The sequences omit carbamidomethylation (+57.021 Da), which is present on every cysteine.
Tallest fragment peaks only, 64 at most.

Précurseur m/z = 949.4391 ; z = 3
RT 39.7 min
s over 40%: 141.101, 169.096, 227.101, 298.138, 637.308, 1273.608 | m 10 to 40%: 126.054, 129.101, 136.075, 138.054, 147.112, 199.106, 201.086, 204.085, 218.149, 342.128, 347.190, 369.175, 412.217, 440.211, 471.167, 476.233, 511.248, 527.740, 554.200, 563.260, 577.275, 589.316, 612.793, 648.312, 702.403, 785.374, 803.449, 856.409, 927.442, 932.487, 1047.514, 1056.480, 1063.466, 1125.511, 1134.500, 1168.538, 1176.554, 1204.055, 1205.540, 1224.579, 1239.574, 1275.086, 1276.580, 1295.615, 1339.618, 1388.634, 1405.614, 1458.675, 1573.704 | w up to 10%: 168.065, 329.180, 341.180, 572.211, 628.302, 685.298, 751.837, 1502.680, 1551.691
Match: APEAAAAEREEVAYDPEDETILEEAK 99%
Modified residues: none | Theoretical neutral mass: 2845.3141 Da | Precursor mass error: -6.6 ppm | Share of listed intensity explained: 79% | Bonds covered: 20 of 25 | Protein: Death-inducer obliterator 1 (DIDO1, Q9BTC0) | Organism: Homo sapiens
Identified fragments: 147.112 y1, 218.149 y2, 347.190 y3, 476.233 y4, 589.316 y5, 702.403 y6, 803.449 y7, 932.487 y8, 1047.514 y9, 1176.554 y10, 1273.608 y11, 637.308 y11++, 1388.634 y12, 1551.691 y13, 1168.538 y20++, 1204.055 y21++, 1239.574 y22++, 1275.086 y23++, 1339.618 y24++, 169.096 b2, 298.138 b3, 369.175 b4, 440.211 b5, 511.248 b6, 1125.511 b11, 563.260 b11++, 1224.579 b12, 612.793 b12++, 1295.615 b13, 648.312 b13++, 1458.675 b14, 1573.704 b15, 129.101 y1-H2O, 329.180 y3-H2O, 628.302 y11-H2O++, 141.101 a2, 341.180 a4, 412.217 a5, 199.106 int(PE-CO), 201.086 int(EA), 227.101 int(PE), 342.128 int(DPE), 471.167 int(PEDE), 685.298 int(PEDETI), 136.075 Imm-Y

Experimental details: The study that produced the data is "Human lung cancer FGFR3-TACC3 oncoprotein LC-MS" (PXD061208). Source species: Homo sapiens. Recorded for this sample: strain: A549; material: cell lysate immunoprecipitate; extract: anti-FLAG immunoprecipitation. The proteins had been digested by trypsin. Instrument: Orbitrap Exploris 480, HCD.